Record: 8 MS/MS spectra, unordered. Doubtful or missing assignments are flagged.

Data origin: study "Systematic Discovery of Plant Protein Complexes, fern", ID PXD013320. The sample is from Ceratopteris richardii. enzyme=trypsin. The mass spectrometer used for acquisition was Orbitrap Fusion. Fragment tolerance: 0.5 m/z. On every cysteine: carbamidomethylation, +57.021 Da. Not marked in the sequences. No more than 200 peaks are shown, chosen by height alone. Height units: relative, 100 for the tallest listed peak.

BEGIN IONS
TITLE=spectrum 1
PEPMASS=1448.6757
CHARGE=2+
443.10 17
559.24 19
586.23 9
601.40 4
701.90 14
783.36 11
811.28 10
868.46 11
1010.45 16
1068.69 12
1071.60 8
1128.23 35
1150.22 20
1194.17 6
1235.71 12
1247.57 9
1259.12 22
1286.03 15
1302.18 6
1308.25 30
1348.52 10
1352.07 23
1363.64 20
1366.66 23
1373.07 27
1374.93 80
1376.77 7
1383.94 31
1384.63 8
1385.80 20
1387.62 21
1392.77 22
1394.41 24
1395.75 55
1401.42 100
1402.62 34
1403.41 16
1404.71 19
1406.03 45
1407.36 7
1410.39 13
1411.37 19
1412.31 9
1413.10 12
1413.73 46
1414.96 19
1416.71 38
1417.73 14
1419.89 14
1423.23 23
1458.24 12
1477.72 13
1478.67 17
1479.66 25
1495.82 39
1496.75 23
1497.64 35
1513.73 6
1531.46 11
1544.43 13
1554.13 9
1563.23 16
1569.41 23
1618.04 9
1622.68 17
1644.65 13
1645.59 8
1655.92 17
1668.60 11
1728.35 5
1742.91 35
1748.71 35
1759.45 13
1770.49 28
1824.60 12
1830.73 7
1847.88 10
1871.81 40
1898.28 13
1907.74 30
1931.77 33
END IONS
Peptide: unassigned
Measured neutral mass: 2895.337 Da

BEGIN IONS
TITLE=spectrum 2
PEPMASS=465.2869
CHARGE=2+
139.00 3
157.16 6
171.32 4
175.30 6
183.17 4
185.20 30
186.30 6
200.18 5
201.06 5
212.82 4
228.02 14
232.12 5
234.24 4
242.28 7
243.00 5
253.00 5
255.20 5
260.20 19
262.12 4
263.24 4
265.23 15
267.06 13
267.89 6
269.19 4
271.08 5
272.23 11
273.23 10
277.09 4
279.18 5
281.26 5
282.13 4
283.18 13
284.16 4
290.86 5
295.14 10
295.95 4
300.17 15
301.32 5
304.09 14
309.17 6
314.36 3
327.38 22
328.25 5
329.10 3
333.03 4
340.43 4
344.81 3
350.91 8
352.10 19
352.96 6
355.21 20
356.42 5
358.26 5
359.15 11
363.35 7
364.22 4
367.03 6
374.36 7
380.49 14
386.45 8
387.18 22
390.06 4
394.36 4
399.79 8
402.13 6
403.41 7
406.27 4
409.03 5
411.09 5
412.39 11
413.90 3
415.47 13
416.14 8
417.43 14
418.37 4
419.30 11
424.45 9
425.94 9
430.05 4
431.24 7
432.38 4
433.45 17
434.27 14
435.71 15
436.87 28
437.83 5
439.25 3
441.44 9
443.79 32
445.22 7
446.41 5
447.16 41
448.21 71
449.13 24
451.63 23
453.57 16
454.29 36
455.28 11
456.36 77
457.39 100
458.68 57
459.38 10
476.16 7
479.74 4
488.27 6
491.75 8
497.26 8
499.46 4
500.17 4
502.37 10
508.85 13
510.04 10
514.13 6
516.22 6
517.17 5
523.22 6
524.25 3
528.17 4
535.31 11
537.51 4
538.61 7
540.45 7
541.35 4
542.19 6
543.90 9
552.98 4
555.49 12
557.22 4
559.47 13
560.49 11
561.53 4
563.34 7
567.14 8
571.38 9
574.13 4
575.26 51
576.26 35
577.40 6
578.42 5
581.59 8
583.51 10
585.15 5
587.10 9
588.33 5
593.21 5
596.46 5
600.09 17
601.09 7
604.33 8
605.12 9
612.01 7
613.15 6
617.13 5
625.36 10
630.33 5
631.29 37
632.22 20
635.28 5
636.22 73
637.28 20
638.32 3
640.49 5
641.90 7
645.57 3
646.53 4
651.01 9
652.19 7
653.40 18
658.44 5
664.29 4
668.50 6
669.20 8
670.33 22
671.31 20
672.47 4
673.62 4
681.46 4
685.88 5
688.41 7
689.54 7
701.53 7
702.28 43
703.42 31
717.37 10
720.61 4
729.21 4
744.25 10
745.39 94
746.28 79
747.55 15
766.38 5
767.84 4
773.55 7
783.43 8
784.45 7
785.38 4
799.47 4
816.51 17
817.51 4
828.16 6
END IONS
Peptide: IAGISLDIK
Assignment confidence: very likely
Taxon: Ceratopteris richardii
Measured neutral mass: 928.559 Da
Peak identities: y7 = 745.39, prec-H2O 2+ = 456.36, y5 = 575.26, b2 = 185.20, b7 = 670.33, b4 = 355.21, y2 = 260.20, y8 = 816.51, b8 = 783.43, y6 = 688.41, y4 = 488.27, y8 isotope = 817.51

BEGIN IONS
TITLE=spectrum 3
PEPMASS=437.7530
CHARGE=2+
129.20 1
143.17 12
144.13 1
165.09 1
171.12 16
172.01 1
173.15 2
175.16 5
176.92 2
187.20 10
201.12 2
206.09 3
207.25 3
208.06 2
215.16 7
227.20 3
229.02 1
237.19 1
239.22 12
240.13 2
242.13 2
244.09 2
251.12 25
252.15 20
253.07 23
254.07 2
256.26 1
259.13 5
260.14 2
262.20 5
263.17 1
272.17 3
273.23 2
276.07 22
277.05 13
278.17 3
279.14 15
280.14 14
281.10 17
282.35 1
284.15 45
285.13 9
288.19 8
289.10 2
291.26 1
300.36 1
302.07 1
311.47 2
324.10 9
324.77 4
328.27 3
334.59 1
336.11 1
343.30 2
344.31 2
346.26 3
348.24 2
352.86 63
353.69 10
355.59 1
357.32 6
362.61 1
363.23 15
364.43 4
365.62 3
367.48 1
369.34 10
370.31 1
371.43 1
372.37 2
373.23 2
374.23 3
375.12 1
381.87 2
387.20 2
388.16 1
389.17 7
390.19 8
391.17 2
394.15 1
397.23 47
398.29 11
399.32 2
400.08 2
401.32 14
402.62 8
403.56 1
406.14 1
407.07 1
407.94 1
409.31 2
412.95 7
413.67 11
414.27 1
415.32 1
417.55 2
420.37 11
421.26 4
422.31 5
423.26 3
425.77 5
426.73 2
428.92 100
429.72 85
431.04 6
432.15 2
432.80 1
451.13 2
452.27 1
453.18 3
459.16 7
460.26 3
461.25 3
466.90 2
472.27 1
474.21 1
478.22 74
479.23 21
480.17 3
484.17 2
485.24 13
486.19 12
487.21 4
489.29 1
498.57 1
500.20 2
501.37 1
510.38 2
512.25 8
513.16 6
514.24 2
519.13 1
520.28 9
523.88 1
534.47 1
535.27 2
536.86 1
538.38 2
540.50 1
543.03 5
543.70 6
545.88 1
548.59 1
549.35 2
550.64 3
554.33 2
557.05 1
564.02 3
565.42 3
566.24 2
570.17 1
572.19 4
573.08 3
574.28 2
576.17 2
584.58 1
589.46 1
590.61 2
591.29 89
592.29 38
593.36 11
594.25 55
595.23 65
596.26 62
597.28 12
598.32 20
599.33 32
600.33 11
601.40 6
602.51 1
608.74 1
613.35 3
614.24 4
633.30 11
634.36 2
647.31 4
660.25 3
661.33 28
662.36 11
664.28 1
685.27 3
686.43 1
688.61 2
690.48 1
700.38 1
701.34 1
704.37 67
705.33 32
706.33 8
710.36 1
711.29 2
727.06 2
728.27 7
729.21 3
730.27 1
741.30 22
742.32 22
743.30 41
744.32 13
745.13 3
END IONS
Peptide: GLLLDTSR
Assignment confidence: very likely
Taxon: Ceratopteris richardii
Measured neutral mass: 873.491 Da
Peak identities: prec-H2O 2+ = 428.92, y5 = 591.29, y4 = 478.22, y6 = 704.37, y6 2+ = 352.86, b4 = 397.23, b3 = 284.15, y5 isotope = 592.29, y6 isotope = 705.33, y4 isotope = 479.23, b2 = 171.12, y3 = 363.23, a2 = 143.17, b4 isotope = 398.29, b5 = 512.25, y2 = 262.20, y1 = 175.16, b6 = 613.35

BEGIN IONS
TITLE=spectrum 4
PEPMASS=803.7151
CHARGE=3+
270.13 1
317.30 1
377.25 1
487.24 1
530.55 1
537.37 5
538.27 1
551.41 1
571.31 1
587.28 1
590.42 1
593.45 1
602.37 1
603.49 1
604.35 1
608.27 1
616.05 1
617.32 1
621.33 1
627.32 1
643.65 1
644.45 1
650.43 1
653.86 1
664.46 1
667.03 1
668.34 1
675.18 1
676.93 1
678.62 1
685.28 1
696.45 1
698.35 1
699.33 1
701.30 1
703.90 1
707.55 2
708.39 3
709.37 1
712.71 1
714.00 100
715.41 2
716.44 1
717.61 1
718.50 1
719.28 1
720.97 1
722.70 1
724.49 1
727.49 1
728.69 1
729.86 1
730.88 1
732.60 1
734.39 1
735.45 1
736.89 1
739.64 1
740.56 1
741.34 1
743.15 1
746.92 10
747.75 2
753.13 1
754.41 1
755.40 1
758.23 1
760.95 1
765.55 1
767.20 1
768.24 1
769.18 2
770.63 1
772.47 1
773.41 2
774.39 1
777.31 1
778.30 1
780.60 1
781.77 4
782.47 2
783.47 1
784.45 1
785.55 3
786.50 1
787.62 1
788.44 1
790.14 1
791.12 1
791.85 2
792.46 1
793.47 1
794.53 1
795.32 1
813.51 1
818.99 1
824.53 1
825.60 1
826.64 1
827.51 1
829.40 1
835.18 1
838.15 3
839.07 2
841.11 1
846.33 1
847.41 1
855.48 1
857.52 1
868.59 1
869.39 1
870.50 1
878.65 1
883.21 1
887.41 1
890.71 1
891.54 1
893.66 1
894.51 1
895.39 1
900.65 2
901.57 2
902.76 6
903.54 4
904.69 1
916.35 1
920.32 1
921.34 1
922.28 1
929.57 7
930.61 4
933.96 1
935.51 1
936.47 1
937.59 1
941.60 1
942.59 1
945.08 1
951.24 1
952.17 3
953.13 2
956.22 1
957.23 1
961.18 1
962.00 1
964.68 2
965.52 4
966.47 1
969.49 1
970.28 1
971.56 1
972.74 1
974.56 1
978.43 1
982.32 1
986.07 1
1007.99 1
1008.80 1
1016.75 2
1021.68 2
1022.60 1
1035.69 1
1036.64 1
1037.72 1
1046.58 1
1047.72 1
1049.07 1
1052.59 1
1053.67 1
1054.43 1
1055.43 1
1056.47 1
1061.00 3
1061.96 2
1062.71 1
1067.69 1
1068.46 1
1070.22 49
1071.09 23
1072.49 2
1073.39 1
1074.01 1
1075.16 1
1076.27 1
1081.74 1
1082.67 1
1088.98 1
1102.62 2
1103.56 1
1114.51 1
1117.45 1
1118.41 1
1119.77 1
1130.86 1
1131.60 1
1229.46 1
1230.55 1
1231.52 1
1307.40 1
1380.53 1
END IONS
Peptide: not identified
Measured neutral mass: 2408.123 Da

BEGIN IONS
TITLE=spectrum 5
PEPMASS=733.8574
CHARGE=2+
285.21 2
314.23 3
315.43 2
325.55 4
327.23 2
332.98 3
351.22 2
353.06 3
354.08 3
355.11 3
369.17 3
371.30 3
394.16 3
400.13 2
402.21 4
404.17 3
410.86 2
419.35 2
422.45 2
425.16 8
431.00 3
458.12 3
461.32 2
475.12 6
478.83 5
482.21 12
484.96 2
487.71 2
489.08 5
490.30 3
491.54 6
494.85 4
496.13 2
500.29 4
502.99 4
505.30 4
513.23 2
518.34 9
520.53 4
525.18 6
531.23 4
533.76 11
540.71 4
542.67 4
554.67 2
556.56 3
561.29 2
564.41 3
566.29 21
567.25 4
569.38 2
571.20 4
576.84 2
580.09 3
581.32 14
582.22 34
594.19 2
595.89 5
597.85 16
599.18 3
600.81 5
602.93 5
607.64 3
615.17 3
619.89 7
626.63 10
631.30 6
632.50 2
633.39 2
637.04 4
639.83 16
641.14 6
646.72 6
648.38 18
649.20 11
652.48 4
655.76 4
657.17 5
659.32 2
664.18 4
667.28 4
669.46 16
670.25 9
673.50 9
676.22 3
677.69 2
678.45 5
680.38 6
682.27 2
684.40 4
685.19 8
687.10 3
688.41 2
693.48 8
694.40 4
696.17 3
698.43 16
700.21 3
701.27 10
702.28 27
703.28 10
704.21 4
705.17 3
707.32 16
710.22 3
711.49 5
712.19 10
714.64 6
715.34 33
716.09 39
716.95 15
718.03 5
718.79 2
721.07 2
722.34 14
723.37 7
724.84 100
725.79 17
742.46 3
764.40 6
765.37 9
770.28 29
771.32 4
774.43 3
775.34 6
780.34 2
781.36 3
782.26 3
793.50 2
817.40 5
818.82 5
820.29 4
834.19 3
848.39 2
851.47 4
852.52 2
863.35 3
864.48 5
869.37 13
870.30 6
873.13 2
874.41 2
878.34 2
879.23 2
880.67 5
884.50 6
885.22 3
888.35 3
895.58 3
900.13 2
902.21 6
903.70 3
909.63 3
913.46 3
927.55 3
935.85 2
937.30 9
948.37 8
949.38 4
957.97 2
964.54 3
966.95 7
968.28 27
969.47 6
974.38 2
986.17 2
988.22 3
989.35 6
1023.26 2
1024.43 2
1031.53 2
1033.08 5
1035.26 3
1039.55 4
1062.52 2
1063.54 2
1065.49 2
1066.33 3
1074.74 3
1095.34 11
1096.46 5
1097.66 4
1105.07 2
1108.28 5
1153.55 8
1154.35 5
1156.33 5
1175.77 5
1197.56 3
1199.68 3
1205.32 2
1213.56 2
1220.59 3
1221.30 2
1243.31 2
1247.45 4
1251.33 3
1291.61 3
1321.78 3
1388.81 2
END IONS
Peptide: QGQGQVVTCSGAFK
Assignment confidence: very likely
Taxon: Ceratopteris richardii
Measured neutral mass: 1465.700 Da
Peak identities: prec-H2O 2+ = 724.84, y7 = 770.28, y9 = 968.28, b6-NH3 = 581.32, y8 = 869.37, b5-NH3 = 482.21, y11 = 1153.55, y9 isotope = 969.47, y8 isotope = 870.30, y11 isotope = 1154.35, y7 isotope = 771.32, b4-NH3 = 354.08, b4-H2O = 353.06, b8-H2O = 780.34

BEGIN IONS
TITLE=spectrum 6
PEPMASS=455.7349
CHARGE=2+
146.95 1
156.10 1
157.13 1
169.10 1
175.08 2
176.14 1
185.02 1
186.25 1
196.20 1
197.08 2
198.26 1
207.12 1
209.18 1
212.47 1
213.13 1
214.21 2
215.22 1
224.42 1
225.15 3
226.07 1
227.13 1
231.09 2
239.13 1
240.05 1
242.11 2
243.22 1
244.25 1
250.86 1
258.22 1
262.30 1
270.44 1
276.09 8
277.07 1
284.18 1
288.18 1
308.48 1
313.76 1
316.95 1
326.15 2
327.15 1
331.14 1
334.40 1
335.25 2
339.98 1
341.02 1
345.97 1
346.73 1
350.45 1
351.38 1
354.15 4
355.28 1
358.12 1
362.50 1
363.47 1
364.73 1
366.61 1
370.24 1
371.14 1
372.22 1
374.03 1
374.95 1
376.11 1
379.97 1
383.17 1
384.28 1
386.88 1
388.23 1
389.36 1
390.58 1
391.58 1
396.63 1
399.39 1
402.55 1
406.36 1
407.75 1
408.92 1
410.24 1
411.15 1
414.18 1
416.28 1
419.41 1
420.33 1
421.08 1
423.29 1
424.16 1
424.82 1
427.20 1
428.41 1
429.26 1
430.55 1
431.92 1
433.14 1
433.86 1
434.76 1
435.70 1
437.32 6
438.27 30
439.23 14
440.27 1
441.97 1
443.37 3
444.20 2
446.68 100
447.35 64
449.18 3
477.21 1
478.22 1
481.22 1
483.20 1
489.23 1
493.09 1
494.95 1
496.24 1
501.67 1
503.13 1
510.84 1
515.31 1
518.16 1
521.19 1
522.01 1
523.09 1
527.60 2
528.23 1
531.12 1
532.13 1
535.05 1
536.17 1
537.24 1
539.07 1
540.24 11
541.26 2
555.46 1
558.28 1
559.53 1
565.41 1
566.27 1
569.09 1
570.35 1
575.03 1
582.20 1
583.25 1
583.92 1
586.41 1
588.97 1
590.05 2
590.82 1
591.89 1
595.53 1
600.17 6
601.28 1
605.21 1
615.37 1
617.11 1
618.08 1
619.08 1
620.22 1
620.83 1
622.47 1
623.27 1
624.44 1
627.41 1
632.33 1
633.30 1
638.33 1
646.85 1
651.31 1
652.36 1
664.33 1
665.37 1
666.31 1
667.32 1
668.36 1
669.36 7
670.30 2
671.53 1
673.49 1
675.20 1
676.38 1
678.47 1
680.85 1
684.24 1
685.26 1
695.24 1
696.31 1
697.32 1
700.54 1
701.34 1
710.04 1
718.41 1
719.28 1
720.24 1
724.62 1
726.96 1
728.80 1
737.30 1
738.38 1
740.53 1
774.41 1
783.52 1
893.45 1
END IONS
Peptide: QIETYTR
Assignment confidence: very likely
Taxon: Ceratopteris richardii
Measured neutral mass: 909.455 Da
Peak identities: prec-H2O 2+ = 446.68, y3 = 439.23, y4 = 540.24, y2 = 276.09, y5 = 669.36, b3-NH3 = 354.15, b2-NH3 = 225.15, y5 2+ = 335.25, y5-H2O 2+ = 326.15, y4 isotope = 541.26, y5 isotope = 670.30, y3 isotope = 440.27, b3-NH3 isotope = 355.28

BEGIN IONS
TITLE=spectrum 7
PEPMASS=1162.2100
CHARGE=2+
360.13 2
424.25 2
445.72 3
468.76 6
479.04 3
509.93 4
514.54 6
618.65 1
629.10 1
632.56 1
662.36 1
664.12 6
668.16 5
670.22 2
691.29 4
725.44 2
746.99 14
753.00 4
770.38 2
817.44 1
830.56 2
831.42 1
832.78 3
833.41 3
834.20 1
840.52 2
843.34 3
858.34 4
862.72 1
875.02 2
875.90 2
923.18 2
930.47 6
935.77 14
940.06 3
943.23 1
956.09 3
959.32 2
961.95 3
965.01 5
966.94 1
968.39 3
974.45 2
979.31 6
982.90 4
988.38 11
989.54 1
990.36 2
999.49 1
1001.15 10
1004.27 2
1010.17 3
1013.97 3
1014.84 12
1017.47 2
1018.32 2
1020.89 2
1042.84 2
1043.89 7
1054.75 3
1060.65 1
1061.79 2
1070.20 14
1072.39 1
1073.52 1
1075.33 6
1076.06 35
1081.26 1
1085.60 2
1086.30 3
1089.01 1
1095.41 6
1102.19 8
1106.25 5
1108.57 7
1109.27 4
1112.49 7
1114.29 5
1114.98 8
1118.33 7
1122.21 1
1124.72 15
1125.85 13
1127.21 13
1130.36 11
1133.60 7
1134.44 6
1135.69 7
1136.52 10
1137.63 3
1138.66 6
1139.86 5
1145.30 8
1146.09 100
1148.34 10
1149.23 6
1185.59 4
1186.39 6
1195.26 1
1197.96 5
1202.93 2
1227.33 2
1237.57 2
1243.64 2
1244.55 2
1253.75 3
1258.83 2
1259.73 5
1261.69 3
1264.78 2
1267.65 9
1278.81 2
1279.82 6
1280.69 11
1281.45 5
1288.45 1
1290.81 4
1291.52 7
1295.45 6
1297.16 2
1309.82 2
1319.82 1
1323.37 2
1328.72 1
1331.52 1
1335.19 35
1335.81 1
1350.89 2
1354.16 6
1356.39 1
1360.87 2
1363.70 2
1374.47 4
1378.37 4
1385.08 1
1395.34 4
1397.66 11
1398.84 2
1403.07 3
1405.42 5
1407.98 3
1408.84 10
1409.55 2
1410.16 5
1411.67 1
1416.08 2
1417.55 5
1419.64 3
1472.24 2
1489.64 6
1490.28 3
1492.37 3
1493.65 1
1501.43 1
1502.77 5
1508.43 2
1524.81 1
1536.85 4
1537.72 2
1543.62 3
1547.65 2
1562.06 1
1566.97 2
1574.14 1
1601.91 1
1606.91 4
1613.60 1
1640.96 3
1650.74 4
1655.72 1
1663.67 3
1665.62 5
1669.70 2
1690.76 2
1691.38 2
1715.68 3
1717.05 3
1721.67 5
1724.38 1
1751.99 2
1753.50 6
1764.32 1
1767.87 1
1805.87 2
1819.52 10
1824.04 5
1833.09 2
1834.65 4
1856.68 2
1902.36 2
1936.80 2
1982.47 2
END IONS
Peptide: unidentified
Measured neutral mass: 2322.405 Da

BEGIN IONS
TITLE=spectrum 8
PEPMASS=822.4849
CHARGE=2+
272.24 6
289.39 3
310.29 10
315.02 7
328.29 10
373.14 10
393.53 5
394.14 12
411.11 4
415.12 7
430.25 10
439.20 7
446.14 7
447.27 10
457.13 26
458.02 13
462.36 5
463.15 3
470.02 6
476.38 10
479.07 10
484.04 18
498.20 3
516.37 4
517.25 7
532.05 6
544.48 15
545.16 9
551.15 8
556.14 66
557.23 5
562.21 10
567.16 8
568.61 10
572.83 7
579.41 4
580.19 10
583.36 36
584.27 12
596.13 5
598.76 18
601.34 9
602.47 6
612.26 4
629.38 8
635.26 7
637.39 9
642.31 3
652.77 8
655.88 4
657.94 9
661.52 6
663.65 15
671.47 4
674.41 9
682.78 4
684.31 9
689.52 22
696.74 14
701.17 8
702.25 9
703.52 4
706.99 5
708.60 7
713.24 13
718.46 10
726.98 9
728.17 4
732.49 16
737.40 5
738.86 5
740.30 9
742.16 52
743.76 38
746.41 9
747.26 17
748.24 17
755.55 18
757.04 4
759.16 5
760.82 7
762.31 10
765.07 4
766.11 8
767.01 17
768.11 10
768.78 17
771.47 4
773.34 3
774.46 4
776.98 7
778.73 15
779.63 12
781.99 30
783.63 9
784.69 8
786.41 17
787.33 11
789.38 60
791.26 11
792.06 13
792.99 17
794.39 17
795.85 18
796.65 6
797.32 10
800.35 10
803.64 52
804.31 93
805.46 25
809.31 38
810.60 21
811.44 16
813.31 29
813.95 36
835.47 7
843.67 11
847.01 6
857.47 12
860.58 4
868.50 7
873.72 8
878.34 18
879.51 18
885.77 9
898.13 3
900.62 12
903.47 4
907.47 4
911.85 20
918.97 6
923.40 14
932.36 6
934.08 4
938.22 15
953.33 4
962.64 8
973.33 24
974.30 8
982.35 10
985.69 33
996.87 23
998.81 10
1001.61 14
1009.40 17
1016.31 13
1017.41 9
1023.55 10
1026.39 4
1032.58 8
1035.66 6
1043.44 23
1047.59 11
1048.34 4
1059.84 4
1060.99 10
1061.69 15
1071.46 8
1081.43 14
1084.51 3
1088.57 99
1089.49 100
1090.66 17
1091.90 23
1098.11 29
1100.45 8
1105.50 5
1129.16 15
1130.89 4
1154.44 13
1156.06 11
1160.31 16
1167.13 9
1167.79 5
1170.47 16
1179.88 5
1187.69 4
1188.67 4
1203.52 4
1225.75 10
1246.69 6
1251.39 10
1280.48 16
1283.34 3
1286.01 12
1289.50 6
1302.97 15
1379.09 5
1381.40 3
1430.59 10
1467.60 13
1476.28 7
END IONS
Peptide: [+42.0106]-ATLEVPIPVVPIEPK
Assignment confidence: long shot
Measured neutral mass: 1642.955 Da
Peak identities: y10 = 1088.57, b5 = 556.14, y5 = 583.36, prec-H2O 2+ = 813.31, b4 = 457.13, y8 = 878.34, b10 = 1061.69, y5 isotope = 584.27, b3 = 328.29, y3 = 373.14, b4-H2O = 439.20, b6-H2O = 635.26, b5 isotope = 557.23, y11 = 1187.69